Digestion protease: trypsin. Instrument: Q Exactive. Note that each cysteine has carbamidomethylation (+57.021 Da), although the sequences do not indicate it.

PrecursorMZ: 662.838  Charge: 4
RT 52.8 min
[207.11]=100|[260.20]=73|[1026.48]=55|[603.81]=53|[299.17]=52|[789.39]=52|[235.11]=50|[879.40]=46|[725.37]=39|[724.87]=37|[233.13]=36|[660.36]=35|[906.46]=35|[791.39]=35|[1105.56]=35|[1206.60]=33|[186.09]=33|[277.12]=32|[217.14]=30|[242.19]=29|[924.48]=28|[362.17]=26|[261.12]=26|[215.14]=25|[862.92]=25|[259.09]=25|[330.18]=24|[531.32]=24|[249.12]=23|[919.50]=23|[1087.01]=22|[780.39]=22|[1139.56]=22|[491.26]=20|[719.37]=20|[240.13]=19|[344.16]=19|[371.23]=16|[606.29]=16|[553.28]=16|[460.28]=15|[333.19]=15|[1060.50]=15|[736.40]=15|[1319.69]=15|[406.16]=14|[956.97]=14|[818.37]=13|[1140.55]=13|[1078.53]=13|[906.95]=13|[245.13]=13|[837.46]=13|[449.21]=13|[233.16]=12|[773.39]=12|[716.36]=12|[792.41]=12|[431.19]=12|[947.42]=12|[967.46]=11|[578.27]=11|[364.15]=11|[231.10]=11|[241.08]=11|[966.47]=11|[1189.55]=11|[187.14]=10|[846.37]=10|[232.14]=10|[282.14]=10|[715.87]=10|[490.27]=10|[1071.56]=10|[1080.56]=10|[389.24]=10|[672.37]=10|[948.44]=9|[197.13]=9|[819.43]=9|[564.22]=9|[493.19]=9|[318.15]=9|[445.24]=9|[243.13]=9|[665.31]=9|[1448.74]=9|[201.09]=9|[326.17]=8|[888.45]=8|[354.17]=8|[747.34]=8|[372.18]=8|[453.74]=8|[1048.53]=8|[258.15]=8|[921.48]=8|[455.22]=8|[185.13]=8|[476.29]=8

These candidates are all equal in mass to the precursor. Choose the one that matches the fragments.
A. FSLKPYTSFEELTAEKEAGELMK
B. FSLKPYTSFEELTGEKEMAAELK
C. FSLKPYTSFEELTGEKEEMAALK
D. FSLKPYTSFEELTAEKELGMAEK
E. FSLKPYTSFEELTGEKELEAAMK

B. Series b and y, matched ions: 19 for A, 26 for B, 23 for C, 19 for D and 22 for E.

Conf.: very strong, 99%
Interpreted peaks:
int(LT-CO): 187.14
int(LT-H2O): 197.13
int(AE): 201.09
a2: 207.11
int(LT): 215.14
int(EE-CO): 231.10
int(PY-CO): 233.13
b2: 235.11
int(EK-H2O): 240.13
int(EE-H2O): 241.08
y2-H2O: 242.19
int(EL): 243.13
int(FE-CO): 249.12
int(EK): 258.15
int(EE): 259.09
y2: 260.20
int(PY): 261.12
int(FE): 277.12
b3-H2O: 330.18
int(PYT-H2O): 344.16
int(EEL-H2O): 354.17
int(PYT): 362.17
int(SFE): 364.15
y3-H2O: 371.23
int(EEL): 372.18
y3: 389.24
int(FEE): 406.16
int(PYTS): 449.21
b8-H2O++: 453.74
y4: 460.28
b4: 476.29
int(KPYT): 490.27
int(SFEE): 493.19
y5: 531.32
y10++: 553.28
y11++: 603.81
y12++: 660.36
b11++: 665.31
y13-H2O++: 715.87
y13-NH3++: 716.36
b6-NH3: 719.37
y13++: 724.87
y13++ 13C: 725.37
b6: 736.40
y7-H2O: 773.39
y14-H2O++: 780.39
y14++: 789.39
y7: 791.39
b7-H2O: 819.43
b7: 837.46
y15++: 862.92
b8-H2O: 906.46
y8: 919.50
b8: 924.48
y17-NH3++: 948.44
y17++: 956.97
y9: 1048.53
b9: 1071.56
y19++: 1087.01
y10: 1105.56
y11: 1206.60
y12: 1319.69
y13: 1448.74